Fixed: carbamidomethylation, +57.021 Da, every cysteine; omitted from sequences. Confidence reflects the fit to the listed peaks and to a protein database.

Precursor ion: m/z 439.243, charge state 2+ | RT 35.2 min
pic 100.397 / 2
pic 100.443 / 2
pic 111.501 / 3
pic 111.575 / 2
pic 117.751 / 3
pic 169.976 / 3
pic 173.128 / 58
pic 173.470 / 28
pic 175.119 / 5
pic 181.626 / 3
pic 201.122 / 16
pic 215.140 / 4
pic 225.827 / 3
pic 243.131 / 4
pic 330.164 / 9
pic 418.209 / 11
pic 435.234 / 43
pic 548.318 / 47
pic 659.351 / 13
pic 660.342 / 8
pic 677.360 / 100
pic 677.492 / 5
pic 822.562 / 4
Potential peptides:
- SLELPYR (high, 98%)
Modifications: none
Molecular formula: C40H64N10O12
Intensity explained: 80%
Species: Schizosaccharomyces japonicus
Peak identities:
y5: 677.36
a2: 173.13
y4: 548.32
y3: 435.23
b2: 201.12
y5-H2O: 659.35
y3-NH3: 418.21
b3: 330.16
y1: 175.12

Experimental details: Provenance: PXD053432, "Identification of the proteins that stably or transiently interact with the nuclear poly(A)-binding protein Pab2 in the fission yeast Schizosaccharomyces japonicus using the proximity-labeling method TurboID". This sample is of Schizosaccharomyces japonicus origin. Proteins were cut into peptides with trypsin. The instrument was Orbitrap Fusion, and the fragmentation method was HCD.